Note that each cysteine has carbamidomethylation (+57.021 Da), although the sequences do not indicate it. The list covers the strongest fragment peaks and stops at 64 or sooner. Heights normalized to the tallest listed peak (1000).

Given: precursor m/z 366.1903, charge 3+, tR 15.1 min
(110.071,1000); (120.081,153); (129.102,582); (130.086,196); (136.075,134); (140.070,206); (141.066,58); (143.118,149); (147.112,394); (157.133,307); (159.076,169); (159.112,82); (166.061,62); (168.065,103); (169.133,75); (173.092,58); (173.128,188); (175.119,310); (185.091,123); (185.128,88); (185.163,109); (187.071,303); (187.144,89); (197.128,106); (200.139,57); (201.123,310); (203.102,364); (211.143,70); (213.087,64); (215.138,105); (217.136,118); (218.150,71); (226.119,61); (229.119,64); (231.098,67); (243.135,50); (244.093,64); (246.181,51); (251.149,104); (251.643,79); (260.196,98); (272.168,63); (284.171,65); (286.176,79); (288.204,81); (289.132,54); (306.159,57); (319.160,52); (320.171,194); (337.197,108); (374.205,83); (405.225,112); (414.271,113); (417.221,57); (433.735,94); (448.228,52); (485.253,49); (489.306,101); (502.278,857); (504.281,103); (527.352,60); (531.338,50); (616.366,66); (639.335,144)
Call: TEGGIHPVMR
Match probability: 99%
Error: -0.4 ppm
Backbone bonds with an ion: 6 of 9
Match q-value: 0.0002
Observed mass: 1095.549 Da
Fragment annotation:
110.071  imm H
175.119  y1
203.102  a2
213.087  b2-18
231.098  b2
244.093  internal EGG
251.643  y4^2
289.132  y2-17
306.159  y2
320.171  y5^2
405.225  y3
433.735  y8^2
485.253  y4-17
502.278  y4
639.335  y5

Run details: Proteolysis was carried out with trypsin. Precursors were fragmented using HCD; instrument: Orbitrap Exploris 480.